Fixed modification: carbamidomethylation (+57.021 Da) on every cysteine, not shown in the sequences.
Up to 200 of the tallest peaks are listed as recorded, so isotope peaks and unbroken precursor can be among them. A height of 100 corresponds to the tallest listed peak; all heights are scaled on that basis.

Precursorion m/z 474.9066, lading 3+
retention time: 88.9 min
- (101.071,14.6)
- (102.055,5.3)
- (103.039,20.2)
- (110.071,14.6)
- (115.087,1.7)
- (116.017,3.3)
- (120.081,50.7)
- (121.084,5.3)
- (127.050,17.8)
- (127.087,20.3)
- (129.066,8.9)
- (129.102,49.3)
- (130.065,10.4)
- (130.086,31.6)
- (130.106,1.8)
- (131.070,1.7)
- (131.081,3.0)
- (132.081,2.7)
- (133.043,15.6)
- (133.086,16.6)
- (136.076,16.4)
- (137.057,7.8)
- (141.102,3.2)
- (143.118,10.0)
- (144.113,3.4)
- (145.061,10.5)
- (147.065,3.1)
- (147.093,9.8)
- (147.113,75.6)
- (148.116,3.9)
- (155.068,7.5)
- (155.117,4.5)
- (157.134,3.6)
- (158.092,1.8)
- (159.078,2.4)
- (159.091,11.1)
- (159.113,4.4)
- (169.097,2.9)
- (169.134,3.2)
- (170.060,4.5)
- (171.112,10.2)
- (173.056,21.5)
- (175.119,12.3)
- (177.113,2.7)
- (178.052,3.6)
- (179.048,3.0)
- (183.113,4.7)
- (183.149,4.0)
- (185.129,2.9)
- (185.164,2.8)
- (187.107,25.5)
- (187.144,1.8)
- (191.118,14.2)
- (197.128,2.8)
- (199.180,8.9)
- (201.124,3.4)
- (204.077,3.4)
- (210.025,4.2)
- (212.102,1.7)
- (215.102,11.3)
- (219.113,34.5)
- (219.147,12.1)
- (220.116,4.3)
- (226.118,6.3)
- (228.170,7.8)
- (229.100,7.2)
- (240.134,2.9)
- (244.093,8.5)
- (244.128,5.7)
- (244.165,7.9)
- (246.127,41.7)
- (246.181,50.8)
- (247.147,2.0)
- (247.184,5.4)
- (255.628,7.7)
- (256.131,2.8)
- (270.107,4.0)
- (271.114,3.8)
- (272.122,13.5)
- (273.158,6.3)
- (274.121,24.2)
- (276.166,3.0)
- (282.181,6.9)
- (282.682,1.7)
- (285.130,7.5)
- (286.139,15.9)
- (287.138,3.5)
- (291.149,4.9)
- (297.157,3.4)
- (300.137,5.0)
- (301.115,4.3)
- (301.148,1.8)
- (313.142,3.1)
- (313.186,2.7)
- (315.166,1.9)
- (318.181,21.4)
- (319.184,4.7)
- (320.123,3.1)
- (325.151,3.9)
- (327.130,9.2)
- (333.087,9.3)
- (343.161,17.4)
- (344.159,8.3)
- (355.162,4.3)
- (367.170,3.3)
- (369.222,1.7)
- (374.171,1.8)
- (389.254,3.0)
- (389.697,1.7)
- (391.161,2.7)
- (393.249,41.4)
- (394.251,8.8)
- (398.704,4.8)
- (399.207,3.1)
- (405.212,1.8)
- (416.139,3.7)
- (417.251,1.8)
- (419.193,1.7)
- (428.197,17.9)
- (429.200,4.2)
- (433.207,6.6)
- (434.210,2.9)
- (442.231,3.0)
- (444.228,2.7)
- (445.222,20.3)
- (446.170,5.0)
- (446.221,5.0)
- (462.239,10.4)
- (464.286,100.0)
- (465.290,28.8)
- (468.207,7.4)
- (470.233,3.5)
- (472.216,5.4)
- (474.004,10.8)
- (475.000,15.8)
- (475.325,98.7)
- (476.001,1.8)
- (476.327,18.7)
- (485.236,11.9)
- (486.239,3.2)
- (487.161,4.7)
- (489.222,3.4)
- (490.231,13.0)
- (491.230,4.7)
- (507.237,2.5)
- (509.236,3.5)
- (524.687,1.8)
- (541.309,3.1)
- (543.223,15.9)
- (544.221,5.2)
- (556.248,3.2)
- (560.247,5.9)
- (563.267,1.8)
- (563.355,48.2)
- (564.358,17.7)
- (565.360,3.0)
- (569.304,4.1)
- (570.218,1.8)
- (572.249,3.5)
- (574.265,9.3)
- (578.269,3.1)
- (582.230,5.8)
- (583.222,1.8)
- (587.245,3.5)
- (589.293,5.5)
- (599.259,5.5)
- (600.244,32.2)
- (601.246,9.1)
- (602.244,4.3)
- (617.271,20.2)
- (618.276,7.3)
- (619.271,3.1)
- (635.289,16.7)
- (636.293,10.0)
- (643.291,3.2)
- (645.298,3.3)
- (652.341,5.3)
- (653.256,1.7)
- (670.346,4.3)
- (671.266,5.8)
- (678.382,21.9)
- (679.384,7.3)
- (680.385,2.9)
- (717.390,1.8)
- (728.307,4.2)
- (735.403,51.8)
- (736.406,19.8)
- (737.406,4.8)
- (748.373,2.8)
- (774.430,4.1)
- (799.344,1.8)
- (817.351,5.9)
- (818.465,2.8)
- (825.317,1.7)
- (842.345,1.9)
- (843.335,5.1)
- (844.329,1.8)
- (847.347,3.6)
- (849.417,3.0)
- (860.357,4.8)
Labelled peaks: y(1)+ 147.113, y(2)+ 246.181, y(3)+ 393.249, y(3)++ 197.128, y(4)+ 464.286, y(5)+ 563.355, y(5)++ 282.181, y(6)+ 678.382, y(7)+ 735.403, b(3)+ 445.222, b(4)+ 560.247, b(5)+ 617.271, b(8)+ 860.357, y(1)-H2O+ 129.102, y(1)-NH3+ 130.086, y(2)-H2O+ 228.170, y(7)-H2O+ 717.390, b(3)-NH3+ 428.197, b(4)-NH3+ 543.223, b(5)-H2O+ 599.259, b(5)-NH3+ 600.244, b(5)-H2O++ 300.137, b(7)-NH3+ 728.307, b(8)-H2O+ 842.345, b(8)-NH3+ 843.335, internal GA-CO 101.071, internal GA 129.066, internal VA-CO 143.118, internal DG-CO 145.061, internal VA 171.112, internal DG 173.056, internal DV-CO 187.107, internal AF-CO 191.118, internal DV 215.102, internal AF 219.113, internal DGA 244.093, internal KD 244.128, internal GDV 272.122, internal DVA 286.139, internal DGAG 301.115, internal KDG 301.148, internal VAF 318.181, internal AGDV 343.161, internal VAFV 417.251, internal DVAF 433.207, F immonium 120.081, C(cam) immonium 133.043, F immonium isotope 121.084, y(1)-H2O+ isotope 130.106, y(1)+ isotope 148.116, internal AF isotope 220.116, y(2)+ isotope 247.184, y(5)++ isotope 282.682, internal VAF isotope 319.184, y(3)+ isotope 394.251, b(3)-NH3+ isotope 429.200, internal DVAF isotope 434.210, b(3)+ isotope 446.221, y(4)+ isotope 465.290, b(4)-NH3+ isotope 544.221, y(5)+ isotope 564.358, y(5)+ 2nd isotope 565.360, b(5)-NH3+ isotope 601.246, b(5)-NH3+ 2nd isotope 602.244, b(5)+ isotope 618.276, y(6)+ isotope 679.384, y(6)+ 2nd isotope 680.385, y(7)+ isotope 736.406, y(7)+ 2nd isotope 737.406
Candidate: [+43.0058]-CLKDGAGDVAFVK
Match probability: 95%
PTMs: carbamylation on the N-terminus
Molecular formula: C61H99N17O20S
Error: +0.5 ppm
Source protein: Serotransferrin (TF, P02787)
Residues: 213-225
Species: Homo sapiens
Precursor neutral mass: 1421.698 Da

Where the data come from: Taxonomy: Homo sapiens. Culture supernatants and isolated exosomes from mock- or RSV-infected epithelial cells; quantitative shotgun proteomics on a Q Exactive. Digestion enzyme: trypsin. MS2 fragmentation method: HCD.